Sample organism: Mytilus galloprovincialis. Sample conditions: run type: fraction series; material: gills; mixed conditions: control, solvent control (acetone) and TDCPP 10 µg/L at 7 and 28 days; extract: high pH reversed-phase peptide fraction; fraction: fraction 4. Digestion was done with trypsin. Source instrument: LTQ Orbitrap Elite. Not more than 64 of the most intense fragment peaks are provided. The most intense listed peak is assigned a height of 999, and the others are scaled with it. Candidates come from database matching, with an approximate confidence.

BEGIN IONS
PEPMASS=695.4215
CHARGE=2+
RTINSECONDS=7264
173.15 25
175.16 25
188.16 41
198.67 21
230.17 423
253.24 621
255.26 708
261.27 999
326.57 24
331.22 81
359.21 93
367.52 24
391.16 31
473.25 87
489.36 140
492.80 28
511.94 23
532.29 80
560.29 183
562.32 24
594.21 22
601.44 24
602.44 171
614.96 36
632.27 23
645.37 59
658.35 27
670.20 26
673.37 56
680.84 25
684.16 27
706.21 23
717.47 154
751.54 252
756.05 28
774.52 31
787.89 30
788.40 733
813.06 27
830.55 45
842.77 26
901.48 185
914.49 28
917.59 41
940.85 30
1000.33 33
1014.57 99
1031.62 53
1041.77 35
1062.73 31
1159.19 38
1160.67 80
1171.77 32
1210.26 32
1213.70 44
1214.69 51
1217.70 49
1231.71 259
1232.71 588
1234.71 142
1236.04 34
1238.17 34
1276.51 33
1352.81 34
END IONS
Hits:
- (tmt)-ENSIDILK(tmt) - fair
- (tmt)-ENSIDLLK(tmt) - speculative
These differ only by I and L, which have the same mass.
Measured neutral mass: 1388.828 Da
Peak assignments, taking the likeliest candidate:
- 230.17: cleaved tag
- 331.22: a1
- 359.21: b1
- 473.25: b2
- 489.36: y2
- 532.29: a3
- 560.29: b3
- 602.44: y3
- 645.37: a4
- 673.37: b4
- 717.47: y4
- 788.40: b5
- 830.55: y5
- 901.48: b6
- 917.59: y6
- 1014.57: b7
- 1031.62: y7